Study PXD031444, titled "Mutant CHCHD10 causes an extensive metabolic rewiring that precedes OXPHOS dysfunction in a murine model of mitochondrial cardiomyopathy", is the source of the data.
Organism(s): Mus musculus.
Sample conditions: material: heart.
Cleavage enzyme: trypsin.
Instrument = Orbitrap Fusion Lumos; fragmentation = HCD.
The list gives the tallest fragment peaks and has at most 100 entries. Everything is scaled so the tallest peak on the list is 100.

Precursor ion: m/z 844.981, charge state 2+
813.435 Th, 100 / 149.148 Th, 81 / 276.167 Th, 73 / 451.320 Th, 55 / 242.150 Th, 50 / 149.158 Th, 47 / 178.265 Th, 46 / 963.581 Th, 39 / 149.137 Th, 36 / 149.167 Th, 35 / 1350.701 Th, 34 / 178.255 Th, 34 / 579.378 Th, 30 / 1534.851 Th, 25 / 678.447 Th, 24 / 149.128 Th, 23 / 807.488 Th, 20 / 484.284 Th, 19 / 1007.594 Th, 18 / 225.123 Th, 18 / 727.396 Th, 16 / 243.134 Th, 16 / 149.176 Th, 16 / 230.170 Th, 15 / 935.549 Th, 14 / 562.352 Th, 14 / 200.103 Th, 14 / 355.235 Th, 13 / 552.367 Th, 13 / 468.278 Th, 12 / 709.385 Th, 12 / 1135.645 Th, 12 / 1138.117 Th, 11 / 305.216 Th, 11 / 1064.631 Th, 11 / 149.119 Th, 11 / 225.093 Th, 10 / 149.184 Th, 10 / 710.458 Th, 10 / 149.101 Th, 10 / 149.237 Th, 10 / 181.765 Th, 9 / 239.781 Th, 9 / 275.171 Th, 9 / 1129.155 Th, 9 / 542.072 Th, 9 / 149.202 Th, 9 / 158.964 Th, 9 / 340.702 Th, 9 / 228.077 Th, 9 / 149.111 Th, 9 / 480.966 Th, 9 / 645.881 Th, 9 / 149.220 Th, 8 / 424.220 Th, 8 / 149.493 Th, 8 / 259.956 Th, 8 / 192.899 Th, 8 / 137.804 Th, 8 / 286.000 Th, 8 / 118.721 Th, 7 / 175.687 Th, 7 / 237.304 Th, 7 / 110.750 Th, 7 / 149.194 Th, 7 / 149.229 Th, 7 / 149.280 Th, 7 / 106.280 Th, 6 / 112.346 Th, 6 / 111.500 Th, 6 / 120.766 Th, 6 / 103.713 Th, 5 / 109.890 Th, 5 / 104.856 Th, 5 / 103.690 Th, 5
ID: LQLEAQAQEVQK(+304.21)
P(correct): 0.99
Matched intensity: 19% | Backbone bonds with an ion: 7 of 11 | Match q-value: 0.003 | Source protein: Small ribosomal subunit protein mS26 (Mrps26, Q80ZS3) | Residues: 124-135 | Species: Mus musculus | Residues the ladder does not order: L1-Q2, E4-A7
Annotated peaks:
  225.123 b2-NH3
  242.150 b2
  305.216 whole tag
  355.235 b3
  451.320 y1
  562.352 y2-NH3
  579.378 y2
  678.447 y3
  807.488 y4
  935.549 y5